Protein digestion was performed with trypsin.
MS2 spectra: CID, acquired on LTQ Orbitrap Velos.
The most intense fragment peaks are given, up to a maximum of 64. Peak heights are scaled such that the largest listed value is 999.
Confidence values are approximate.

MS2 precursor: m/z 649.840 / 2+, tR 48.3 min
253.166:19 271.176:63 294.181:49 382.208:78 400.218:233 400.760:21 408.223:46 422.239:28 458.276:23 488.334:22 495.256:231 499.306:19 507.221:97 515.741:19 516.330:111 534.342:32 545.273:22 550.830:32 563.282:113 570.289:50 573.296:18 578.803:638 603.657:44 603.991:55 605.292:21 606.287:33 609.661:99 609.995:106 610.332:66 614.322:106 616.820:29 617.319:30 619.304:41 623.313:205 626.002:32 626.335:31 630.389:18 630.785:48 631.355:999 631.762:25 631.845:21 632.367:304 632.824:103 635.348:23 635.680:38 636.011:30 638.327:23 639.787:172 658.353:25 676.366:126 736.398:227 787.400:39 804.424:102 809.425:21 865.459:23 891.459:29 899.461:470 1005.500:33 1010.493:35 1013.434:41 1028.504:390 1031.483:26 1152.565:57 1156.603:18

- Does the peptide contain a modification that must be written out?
  None.

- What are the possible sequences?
  AAKEYLQSNFK (0.99)

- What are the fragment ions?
  294.181 y2
408.223 y3
495.256 y4
623.313 y5
736.398 y6
899.461 y7
1028.504 y8
1156.603 y9
578.803 y9²⁺
614.322 y10²⁺
271.176 b3
400.218 b4
563.282 b5
676.366 b6
804.424 b7
891.459 b8
1005.500 b9
1152.565 b10
606.287 y5-NH3
1010.493 y8-H2O
570.289 y9-NH3²⁺
253.166 b3-H2O
382.208 b4-H2O
545.273 b5-H2O
658.353 b6-H2O
787.400 b7-NH3

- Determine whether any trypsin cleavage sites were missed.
  The number of missed sites is 1: after K3.

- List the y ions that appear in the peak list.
  y2, y3, y4, y5, y6, y7, y8, y9 and y10.